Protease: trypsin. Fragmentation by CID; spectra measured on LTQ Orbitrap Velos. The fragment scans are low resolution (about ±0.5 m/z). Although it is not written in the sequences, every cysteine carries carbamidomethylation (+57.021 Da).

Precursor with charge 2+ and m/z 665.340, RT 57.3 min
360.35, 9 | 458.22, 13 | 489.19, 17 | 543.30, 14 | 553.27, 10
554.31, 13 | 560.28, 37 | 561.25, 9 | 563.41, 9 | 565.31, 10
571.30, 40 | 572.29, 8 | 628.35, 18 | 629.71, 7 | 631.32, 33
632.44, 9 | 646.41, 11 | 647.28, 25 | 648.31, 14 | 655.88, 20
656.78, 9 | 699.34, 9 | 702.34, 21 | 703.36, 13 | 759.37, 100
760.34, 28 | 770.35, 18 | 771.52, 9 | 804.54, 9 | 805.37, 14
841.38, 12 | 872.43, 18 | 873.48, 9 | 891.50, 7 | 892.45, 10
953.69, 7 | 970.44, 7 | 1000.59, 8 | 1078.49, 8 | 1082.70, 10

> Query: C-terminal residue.
Arginine (R)

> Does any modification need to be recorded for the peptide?
No, there is none to report.

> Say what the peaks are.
{"489.19": "y4", "560.28": "y5", "631.32": "y6", "702.34": "y7", "759.37": "y8", "872.43": "y9", "1000.59": "y10", "565.31": "y11^2", "458.22": "b4", "571.30": "b5", "628.35": "b6", "699.34": "b7", "770.35": "b8", "841.38": "b9", "970.44": "b10", "553.27": "b5-18", "554.31": "b5-17", "543.30": "a5", "561.25": "y5 13C", "572.29": "b5 13C", "632.44": "y6 13C", "703.36": "y7 13C", "760.34": "y8 13C", "771.52": "b8 13C", "873.48": "y9 13C"}

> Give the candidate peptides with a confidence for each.
SLEQIGAAAEQGR
ID confidence: 0.99
Alternatives: none close

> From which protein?
Uncharacterized protein (MXAN_0572, Q1DET2), residues 164 to 176.

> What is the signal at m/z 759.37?
m/z 759.37 is identified as y8, representing the last 8 residues (GAAAEQGR), charge 1+.

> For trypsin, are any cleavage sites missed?
None.

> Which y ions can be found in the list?
y4, y5, y6, y7, y8, y9, y10 and y11.